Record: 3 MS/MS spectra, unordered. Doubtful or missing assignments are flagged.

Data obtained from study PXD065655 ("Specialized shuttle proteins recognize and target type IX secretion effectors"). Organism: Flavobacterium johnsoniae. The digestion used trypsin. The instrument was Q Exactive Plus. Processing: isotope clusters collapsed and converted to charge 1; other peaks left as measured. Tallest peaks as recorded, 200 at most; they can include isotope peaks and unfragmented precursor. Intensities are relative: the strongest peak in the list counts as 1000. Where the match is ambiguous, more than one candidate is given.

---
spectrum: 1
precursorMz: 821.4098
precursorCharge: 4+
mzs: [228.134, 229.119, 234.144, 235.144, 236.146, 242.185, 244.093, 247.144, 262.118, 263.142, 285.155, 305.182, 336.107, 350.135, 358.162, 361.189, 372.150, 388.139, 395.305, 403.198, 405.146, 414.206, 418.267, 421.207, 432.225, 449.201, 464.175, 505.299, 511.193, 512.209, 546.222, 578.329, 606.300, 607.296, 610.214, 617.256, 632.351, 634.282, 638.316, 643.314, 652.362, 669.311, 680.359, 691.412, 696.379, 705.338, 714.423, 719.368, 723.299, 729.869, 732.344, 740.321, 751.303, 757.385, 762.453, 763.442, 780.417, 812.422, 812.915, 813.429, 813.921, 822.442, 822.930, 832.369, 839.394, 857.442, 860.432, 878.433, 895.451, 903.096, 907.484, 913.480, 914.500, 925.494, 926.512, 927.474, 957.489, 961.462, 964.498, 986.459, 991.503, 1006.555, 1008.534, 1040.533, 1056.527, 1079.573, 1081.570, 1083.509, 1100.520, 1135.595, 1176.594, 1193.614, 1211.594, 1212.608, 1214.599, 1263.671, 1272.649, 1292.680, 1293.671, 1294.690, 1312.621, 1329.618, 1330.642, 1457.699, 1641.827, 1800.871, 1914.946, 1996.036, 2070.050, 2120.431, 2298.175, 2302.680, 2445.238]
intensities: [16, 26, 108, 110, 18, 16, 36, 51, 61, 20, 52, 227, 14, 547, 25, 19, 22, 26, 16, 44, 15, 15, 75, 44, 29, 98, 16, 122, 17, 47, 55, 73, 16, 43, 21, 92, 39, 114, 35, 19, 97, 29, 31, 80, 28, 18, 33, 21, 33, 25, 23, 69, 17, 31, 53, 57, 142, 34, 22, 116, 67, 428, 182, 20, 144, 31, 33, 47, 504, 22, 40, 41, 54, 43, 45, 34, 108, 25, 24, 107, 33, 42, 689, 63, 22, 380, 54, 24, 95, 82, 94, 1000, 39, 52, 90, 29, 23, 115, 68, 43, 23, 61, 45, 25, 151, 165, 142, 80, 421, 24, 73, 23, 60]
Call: DPNNADLVFNLGVLSANAKN[+0.9840]NADAEKYYLK (prob. 75%); alternatively DPNNADLVFNLGVLSAN[+0.9840]AKNNADAEKYYLK (prob. 10%); alternatively DPNNADLVFNLGVLSANAKNN[+0.9840]ADAEKYYLK (prob. 5%)
Annotated peaks (first sequence): [(714.42, "y5"), (914.50, "y7 +AE"), (1214.60, "y10 +NAD"), (1329.62, "y11 +N[+0.9840]"), (1457.70, "y12 +K"), (857.44, "y15++ +ANA"), (1800.87, "y16 +S"), (957.49, "y17++ +L"), (2070.05, "y19 +GV"), (1056.53, "y29+++"), (512.21, "b5"), (740.32, "b7 +DL"), (839.39, "b8 +V"), (986.46, "b9 +F"), (1100.52, "b10 +N"), (242.19, "y2-H2O"), (285.16, "y4-NH3++"), (1312.62, "y11-NH3"), (1996.04, "y18-NH3"), (1263.67, "y23-NH3++"), (610.21, "b6-NH3"), (723.30, "b7-NH3"), (1083.51, "b21-NH3++"), (1211.59, "b24-H2O++"), (1641.83, "precursor++"), (361.19, "VFN internal"), (372.15, "NADA internal"), (403.20, "EKY-H2O internal"), (421.21, "EKY internal"), (432.23, "FNLG internal")]

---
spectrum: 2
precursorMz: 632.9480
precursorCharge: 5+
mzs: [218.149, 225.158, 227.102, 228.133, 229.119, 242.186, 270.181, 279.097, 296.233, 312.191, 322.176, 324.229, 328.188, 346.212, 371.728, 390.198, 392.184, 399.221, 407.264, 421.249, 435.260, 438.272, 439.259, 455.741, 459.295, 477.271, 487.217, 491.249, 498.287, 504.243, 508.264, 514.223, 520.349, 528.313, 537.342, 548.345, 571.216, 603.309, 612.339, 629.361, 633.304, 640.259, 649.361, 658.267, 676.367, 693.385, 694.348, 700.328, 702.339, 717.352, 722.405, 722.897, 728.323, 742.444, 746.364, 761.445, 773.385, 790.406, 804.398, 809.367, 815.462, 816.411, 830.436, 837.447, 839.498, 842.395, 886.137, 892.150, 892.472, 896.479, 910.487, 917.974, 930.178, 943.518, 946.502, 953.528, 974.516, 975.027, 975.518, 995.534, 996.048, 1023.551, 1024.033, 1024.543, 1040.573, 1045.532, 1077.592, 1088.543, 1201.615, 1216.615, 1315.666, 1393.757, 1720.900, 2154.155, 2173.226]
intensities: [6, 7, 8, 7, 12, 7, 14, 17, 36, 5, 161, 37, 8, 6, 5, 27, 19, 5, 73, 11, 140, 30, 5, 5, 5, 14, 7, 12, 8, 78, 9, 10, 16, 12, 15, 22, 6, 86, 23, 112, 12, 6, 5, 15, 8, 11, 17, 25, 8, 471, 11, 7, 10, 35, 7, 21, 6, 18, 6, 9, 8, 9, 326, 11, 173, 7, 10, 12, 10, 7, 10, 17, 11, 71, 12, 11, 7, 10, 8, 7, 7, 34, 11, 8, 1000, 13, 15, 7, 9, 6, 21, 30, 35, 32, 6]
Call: not identified

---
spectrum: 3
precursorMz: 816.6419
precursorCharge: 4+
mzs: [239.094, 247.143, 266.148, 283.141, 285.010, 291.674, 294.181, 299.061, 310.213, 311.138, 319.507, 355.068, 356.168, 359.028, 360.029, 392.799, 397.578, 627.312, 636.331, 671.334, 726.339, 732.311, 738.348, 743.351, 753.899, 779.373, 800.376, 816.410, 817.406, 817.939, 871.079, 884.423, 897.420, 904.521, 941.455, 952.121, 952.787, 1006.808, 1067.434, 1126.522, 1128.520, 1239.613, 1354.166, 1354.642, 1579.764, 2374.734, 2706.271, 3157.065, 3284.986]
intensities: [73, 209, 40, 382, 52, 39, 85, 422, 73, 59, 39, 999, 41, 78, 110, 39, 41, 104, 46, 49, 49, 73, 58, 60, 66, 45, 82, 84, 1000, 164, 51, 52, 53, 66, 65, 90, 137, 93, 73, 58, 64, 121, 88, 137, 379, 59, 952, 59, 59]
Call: FVYFPDENHWVLHPQN[+0.9840]AQVWQGEFFK (prob. 85%)
Formula: C158H207N37O40 | Calculated mass: 3262.5301 Da | Matched intensity: 17% | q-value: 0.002
Annotated peaks: [(294.18, "y2 +FK"), (627.31, "y5 +GEF"), (941.46, "y7 +WQ"), (1239.61, "y10 +AQV"), (1354.64, "y11 +N[+0.9840]"), (1579.76, "y13 +PQ"), (952.12, "y23+++"), (247.14, "b2 +FV"), (738.35, "y6-NH3")]